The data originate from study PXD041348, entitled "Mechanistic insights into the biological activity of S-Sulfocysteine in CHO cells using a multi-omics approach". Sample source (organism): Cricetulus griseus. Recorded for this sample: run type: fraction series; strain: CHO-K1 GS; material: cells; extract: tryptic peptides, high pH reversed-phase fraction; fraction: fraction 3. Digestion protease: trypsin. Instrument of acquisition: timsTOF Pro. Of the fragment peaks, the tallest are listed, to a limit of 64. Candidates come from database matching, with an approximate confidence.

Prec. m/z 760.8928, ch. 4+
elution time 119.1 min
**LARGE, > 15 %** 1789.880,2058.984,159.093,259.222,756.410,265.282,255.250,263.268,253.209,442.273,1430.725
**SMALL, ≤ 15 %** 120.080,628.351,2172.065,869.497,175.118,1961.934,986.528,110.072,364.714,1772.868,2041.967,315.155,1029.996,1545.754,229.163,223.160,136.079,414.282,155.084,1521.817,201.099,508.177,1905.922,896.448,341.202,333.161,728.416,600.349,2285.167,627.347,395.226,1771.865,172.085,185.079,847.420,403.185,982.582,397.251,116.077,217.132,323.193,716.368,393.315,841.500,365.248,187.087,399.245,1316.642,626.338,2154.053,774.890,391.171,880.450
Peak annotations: 175.12: y1 +R, 986.53: y9, 1430.73: y13, 1545.75: y14 +D, 1789.88: y16 +PF, 1961.93: y18 +GD, 2058.98: y19 +P, 1030.00: y19++, 2172.07: y20 +L, 2285.17: y21 +I, 442.27: b1 +[+304.2071]-H, 628.35: b2 +W, 756.41: b3 +Q, 869.50: b4 +I, 982.58: b5 +L, 626.34: b8++ +PGD, 1771.87: y16-H2O, 1772.87: y16-NH3, 2041.97: y19-NH3, 2154.05: y20-H2O, 414.28: a1, 600.35: a2, 728.42: a3, 841.50: a4, 110.07: immonium H, 120.08: immonium F, 159.09: immonium W
Likeliest peptide: [+304.2071]-HWQILPGDPFDNSSRPSQVVAETR
Conf.: strong, 90%
Also possible: none close
Mods: a TMTpro tag on the N-terminus | Molecular formula: C128[13C]7H207N37[15N]2O41 | Matched intensity: 64% | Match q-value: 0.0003